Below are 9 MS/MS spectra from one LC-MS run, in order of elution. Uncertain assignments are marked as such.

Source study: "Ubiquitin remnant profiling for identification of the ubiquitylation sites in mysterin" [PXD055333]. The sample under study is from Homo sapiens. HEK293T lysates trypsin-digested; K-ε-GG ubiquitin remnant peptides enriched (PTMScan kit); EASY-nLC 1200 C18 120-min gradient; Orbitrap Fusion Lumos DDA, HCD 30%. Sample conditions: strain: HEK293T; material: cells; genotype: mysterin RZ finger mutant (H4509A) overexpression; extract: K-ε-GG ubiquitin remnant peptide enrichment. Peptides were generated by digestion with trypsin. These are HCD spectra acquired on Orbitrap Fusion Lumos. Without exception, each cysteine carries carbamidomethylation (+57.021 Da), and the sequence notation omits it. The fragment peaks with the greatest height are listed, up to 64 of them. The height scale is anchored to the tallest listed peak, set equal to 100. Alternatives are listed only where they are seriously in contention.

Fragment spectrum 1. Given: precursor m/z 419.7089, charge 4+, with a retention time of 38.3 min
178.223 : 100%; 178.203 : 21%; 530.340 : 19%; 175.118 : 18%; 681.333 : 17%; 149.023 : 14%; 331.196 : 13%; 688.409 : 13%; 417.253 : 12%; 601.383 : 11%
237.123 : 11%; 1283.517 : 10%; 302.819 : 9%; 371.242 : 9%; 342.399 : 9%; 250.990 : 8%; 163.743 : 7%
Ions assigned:
y1 +R: 175.118
y2 +K(+114.04): 417.253
y3 +L: 530.340
y4 +A: 601.383
y5 +S: 688.409
Likeliest peptide: KVEEEEDESALK(+114.04)R (confidence 0.90)

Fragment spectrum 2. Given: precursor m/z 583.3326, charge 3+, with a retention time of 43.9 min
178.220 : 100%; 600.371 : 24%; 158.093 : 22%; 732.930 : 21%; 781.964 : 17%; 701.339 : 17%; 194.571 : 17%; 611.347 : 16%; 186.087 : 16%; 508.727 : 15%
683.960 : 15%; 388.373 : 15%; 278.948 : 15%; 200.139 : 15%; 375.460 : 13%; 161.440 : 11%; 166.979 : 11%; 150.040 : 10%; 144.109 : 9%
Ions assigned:
y5: 600.371
y11++: 611.347
y13++ +VK(+114.04): 781.964
b2 +NA: 186.087
a2: 158.093
Likeliest peptide: NAVK(+114.04)ANISVHPDKLK (confidence 0.60); else anything else (confidence 0.40)

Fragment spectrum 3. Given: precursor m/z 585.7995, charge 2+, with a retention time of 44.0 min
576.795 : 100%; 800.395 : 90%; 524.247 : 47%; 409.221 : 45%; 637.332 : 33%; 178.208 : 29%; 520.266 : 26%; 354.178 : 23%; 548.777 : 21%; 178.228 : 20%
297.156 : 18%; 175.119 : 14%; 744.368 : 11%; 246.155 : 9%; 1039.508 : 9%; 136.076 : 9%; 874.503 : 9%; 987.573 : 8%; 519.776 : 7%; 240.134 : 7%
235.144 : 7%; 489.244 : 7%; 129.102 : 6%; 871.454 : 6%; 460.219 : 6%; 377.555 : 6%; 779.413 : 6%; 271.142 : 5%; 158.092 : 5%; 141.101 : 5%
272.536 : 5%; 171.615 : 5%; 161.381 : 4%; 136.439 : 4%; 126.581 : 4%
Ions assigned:
y1 +R: 175.119
y2 +A: 246.155
y3 +Y: 409.221
y4 +D: 524.247
y5 +L: 637.332
y6 +Y: 800.395
y1-NH3: 158.092
b2-NH3: 354.178
b5-H2O: 744.368
precursor-H2O++: 576.795
Imm-Y: 136.076
Likeliest peptide: QK(+114.04)YLDYAR (confidence 0.99)

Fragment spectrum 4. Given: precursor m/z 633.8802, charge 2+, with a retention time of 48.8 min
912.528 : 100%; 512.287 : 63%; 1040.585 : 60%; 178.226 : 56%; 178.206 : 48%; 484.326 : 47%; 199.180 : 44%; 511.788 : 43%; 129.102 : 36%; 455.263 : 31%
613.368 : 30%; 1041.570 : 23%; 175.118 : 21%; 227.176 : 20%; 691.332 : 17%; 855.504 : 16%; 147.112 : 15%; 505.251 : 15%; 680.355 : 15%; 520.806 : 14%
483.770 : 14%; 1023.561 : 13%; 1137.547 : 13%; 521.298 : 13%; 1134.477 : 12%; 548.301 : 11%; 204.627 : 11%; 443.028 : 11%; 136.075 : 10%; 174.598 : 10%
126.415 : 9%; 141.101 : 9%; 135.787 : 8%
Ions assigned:
y1 +R: 175.118
y4 +PVI: 484.326
y5 +E: 613.368
y6 +K(+114.04): 855.504
y7 +G: 912.528
y8 +Q: 1040.585
b2 +LL: 227.176
y8-NH3: 1023.561
y8-H2O++: 511.788
y8-NH3++: 512.287
a2: 199.180
Likeliest peptide: LLQGK(+114.04)EPVIR (confidence 0.99)

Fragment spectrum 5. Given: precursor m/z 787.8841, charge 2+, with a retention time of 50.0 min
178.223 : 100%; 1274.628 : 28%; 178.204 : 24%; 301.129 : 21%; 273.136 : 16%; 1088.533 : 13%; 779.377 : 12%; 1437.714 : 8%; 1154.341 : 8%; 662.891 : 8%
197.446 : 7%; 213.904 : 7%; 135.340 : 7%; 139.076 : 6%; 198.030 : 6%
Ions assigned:
y10: 1274.628
y11 +Y: 1437.714
b2 +HY: 301.129
a2: 273.136
precursor-NH3++: 779.377
Likeliest peptide: HYWEVEVGDK(+114.04)AK (confidence 0.50); else HYWEVEVGDKAK(+114.04) (confidence 0.10); else anything else (confidence 0.40)
The peaks do not settle the modification site.

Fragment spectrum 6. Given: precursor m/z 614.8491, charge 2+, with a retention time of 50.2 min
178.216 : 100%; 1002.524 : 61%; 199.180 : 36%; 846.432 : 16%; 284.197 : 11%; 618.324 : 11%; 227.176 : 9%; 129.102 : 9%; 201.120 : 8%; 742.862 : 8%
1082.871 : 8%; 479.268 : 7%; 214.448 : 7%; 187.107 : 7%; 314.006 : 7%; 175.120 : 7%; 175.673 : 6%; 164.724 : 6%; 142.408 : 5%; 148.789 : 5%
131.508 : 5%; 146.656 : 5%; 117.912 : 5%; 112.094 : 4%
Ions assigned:
y4: 618.324
y6 +DI: 846.432
y8 +GV: 1002.524
b2 +II: 227.176
b3 +G: 284.197
y1-H2O: 129.102
a2: 199.180
Likeliest peptide: IIGVDINK(+114.04)DK (confidence 0.90)

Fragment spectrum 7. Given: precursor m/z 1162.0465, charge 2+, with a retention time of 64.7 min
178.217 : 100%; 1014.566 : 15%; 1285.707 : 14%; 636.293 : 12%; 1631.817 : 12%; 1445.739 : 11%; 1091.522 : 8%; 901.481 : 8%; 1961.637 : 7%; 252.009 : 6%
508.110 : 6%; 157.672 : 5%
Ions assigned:
y6: 901.481
y7 +L: 1014.566
y10 +GTI: 1285.707
y11 +C: 1445.739
y13 +AD: 1631.817
Likeliest peptide: MLGETCADCGTILLQDK(+114.04)QR (confidence 0.90)

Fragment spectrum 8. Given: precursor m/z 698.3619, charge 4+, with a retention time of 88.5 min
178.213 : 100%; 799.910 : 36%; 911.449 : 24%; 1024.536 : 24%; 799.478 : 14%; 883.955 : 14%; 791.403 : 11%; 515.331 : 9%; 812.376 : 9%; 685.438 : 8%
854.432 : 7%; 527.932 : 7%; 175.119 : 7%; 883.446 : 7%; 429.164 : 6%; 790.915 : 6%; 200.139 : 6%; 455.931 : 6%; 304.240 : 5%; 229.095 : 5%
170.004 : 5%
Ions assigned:
y1 +R: 175.119
y4 +NLL: 515.331
y6 +GL: 685.438
y7 +N: 799.478
y13++: 799.910
y15++ +PA: 883.955
b7: 812.376
b8 +V: 911.449
b9 +L: 1024.536
y13-NH3++: 791.403
int. PDTD: 429.164
Likeliest peptide: GLMELHMVLPAPDTDEK(+114.04)NGLNLLR (confidence 0.90)

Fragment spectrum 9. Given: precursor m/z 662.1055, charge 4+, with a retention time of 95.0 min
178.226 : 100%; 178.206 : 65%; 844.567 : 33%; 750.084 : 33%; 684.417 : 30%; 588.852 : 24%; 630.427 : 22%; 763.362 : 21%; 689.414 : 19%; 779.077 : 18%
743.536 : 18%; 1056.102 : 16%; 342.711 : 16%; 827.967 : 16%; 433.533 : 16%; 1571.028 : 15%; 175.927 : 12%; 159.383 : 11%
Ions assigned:
y4: 630.427
y6 +TL: 844.567
y10++: 689.414
y16++: 1056.102
y17+++ +H: 750.084
b12++: 763.362
Likeliest peptide: YSFHDVKDYIQEYLTLLK(+114.04)KK (confidence 0.45); else YSFHDVKDYIQEYLTLLKK(+114.04)K (confidence 0.40); else anything else (confidence 0.15)
The peaks do not settle the modification site.